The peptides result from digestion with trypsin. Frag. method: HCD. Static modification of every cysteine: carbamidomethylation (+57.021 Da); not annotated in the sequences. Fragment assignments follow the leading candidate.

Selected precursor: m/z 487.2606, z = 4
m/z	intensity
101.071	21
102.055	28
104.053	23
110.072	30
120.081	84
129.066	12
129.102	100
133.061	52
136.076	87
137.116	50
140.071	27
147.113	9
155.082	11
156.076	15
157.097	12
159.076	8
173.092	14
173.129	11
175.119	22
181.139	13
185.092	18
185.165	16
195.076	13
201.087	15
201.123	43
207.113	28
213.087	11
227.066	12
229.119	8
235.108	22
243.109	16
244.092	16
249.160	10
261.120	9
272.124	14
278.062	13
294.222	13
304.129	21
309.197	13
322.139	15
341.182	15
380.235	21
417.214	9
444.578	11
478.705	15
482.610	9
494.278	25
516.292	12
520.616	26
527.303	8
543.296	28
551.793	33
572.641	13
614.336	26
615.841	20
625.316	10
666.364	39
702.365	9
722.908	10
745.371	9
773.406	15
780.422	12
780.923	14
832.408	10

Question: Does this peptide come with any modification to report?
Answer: The answer is no.

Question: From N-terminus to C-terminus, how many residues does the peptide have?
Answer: Residue count: 17.

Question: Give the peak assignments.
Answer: y1 +R at 175.119; y8 2+ at 494.278; y9 2+ +D at 551.793; y10 2+ +K at 615.841; y11 2+ +T at 666.364; y11 3+ at 444.578; y12 2+ +L at 722.908; y13 2+ +D at 780.422; y13 3+ at 520.616; y15 3+ +GV at 572.641; b2-H2O at 213.087; a1 at 102.055; int. GVD at 272.124; imm(Q) at 101.071; imm(M) at 104.053; y13 2+ 13C at 780.923

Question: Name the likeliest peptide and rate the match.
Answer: ETGVDLTKDNMALQRVR [0.99]

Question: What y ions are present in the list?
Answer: y1, y8, y9, y10, y11, y12, y13 and y15.

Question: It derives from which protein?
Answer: Stress-70 protein, mitochondrial (HSPA9, P38646), residues 293 to 309.

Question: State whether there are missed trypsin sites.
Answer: 2 missed, following K8 and R15.